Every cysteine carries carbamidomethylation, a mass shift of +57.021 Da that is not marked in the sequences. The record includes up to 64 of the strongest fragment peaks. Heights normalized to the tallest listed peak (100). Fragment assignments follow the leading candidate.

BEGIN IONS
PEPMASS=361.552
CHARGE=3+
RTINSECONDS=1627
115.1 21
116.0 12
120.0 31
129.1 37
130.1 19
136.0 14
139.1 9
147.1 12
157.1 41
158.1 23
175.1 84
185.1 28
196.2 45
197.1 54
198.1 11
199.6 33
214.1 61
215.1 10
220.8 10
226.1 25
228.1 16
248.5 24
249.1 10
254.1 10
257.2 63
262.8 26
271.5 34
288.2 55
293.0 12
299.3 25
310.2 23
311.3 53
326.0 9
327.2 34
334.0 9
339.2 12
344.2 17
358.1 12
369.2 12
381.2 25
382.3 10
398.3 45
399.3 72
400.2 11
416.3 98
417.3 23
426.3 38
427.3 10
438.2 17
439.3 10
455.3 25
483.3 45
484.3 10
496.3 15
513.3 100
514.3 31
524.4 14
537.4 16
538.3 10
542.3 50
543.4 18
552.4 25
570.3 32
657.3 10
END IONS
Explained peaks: 175.1: y1, 288.2: y2, 416.3: y3, 513.3: y4, 657.3: y6, 214.1: b2, 327.2: b3, 426.3: b4, 483.3: b5, 570.3: b6, 157.1: y1-H2O, 496.3: y4-NH3, 196.2: b2-H2O, 310.2: b3-NH3, 552.4: b6-H2O, 299.3: a3, 398.3: b8^2 or y3-H2O, 417.3: y3 isotope, 427.3: b4 isotope, 484.3: b5 isotope, 514.3: y4 isotope
Possible sequences:
- GRLVGSPQIR, secure
PTMs: none
Monoisotopic mass: 1081.6356 Da
Intensity explained: 47%
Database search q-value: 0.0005
Precursor neutral mass: 1081.634 Da
Residues the ladder does not order: G1-R2

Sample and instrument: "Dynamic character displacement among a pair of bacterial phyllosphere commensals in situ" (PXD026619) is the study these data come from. The study covers Rhizobium sp. Leaf68 and Sphingomonas sp. Leaf257. Digestion of the proteins employed trypsin. Measured on Orbitrap Fusion (HCD). Expect fragment mass errors of up to 0.5 m/z.